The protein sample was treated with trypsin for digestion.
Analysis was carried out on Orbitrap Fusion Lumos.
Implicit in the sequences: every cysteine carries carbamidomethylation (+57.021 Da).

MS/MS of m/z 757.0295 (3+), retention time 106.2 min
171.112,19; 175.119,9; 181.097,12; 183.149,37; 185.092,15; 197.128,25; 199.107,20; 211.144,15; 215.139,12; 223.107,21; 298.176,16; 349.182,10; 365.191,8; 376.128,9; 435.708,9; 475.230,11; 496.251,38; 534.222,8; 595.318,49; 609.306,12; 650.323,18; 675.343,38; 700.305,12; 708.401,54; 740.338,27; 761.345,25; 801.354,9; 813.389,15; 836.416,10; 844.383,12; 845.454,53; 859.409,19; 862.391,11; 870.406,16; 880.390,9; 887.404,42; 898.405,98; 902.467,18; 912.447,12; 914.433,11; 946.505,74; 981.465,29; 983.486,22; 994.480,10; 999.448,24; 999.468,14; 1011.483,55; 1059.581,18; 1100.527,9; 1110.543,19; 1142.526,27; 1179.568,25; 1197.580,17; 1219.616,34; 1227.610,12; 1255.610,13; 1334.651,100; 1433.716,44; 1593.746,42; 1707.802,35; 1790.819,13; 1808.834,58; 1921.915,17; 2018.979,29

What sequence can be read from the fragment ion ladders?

Precursor (3+) at m/z 757.0295: neutral mass 2268.067 Da.

In the y series, reading runs from the C-terminus and begins at water plus a proton (19.018):
y1 175.119: +156.101 = R
y3 349.182: +174.063 = a mass that would fit S + S
y4 496.251: +147.069 = F
y5 595.318: +99.067 = V
y6 708.401: +113.083 = L/I
y7 845.454: +137.053 = H
y8 946.505: +101.051 = T
y9 1059.581: +113.076 = L/I
y10 1219.616: +160.035 = C(+57.02)
y11 1334.651: +115.035 = D
y12 1433.716: +99.065 = V
y13 1593.746: +160.030 = C(+57.02)
y14 1707.802: +114.056 = N
y15 1808.834: +101.032 = T
y16 1921.915: +113.081 = L/I
y17 2018.979: +97.064 = P
From the final y ion to the whole peptide (MH+): 250.09 = a gap that may be S + Y (this step gives no order)

Combined: {250.09}PLTNCVDCLTHLVF{174.063}R. These steps give only the mass of each gap. L is written for L/I.

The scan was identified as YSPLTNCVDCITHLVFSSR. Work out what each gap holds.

YS accounts for the 250.09 gap (calc. 250.095).
SS accounts for the 174.063 gap (calc. 174.064).
Peptide mass: 2268.067 Da (calculated).

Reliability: 99%
Matched peaks:
175.119  y1
183.149  int(PL-CO)
185.092  int(SP)
197.128  int(LT-H2O)
211.144  int(PL)
215.139  int(LT)
223.107  a2
298.176  int(SPL)
349.182  y3
376.128  int(TNC)
496.251  y4
595.318  y5
708.401  y6
845.454  y7
887.404  b15++
946.505  y8
1059.581  y9
1219.616  y10
1334.651  y11
1433.716  y12
1593.746  y13
1707.802  y14
1790.819  y15-H2O
1808.834  y15
1921.915  y16
2018.979  y17